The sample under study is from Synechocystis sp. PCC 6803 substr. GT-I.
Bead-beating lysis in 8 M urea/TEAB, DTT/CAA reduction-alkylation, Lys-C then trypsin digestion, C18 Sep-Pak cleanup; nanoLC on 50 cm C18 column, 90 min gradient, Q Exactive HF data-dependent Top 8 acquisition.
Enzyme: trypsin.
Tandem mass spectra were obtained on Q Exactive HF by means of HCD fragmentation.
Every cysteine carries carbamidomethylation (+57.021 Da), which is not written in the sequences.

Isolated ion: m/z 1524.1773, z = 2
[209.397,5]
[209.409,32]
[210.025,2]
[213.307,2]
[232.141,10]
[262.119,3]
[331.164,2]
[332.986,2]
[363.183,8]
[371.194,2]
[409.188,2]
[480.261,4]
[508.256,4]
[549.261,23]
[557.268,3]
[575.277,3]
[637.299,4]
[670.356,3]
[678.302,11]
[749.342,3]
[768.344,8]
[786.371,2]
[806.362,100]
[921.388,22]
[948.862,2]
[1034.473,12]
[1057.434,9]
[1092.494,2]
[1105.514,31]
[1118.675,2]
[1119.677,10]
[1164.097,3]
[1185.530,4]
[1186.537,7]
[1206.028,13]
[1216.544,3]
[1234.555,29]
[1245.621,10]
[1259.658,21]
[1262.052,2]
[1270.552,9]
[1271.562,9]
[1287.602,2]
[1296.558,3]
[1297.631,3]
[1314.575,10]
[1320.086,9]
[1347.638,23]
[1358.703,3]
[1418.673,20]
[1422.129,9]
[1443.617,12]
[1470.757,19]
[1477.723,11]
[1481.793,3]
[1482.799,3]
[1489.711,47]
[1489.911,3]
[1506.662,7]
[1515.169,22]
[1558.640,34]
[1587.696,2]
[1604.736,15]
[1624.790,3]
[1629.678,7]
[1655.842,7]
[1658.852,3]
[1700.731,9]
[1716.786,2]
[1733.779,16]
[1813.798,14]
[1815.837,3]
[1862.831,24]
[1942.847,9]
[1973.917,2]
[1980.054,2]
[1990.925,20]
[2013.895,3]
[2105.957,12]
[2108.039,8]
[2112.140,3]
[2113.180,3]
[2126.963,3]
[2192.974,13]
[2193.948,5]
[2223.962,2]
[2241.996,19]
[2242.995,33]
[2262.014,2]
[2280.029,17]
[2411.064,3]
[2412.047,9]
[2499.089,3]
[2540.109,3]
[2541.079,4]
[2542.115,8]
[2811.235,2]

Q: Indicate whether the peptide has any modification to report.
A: No, none to report.

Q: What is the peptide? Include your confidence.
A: GFGFVEMSSDKEEDAAIEALDGAEWMGR (0.99)

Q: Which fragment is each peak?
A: 232.14 [y2]; 262.12 [b3]; 331.16 [int(SDK)]; 363.18 [y3]; 371.19 [int(DAAI)]; 409.19 [b4]; 480.26 [a5]; 508.26 [b5]; 549.26 [y4]; 637.30 [b6]; 678.30 [y5]; 749.34 [y6]; 768.34 [b7]; 806.36 [y7]; 921.39 [y8]; 1034.47 [y9]; 1057.43 [b10]; 1105.51 [y10]; 1185.53 [b11]; 1206.03 [y22 2+]; 1216.54 [y11-H2O]; 1234.56 [y11]; 1262.05 [y23-NH3 2+]; 1270.55 [y23 2+]; 1296.56 [b12-H2O]; 1314.58 [b12]; 1320.09 [y24 2+]; 1347.64 [y12]; 1418.67 [y13]; 1422.13 [y26 2+]; 1443.62 [b13]; 1489.71 [y14]; 1515.17 [prec-H2O 2+]; 1558.64 [b14]; 1587.70 [y15-NH3]; 1604.74 [y15]; 1629.68 [b15]; 1700.73 [b16]; 1733.78 [y16]; 1813.80 [b17]; 1862.83 [y17]; 1942.85 [b18]; 1973.92 [y18-NH3]; 1990.93 [y18]; 2013.90 [b19]; 2105.96 [y19]; 2126.96 [b20]; 2192.97 [y20]; 2223.96 [b21-H2O]; 2242.00 [b21]; 2243.00 [b21 isotope]; 2262.01 [y21-H2O]; 2280.03 [y21]; 2411.06 [y22]; 2499.09 [b24]; 2540.11 [y23]

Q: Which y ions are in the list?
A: y2, y3, y4, y5, y6, y7, y8, y9, y10, y11, y12, y13, y14, y15, y16, y17, y18, y19, y20, y21, y22, y23, y24 and y26.

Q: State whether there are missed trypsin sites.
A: Yes: after K11 (1 in all).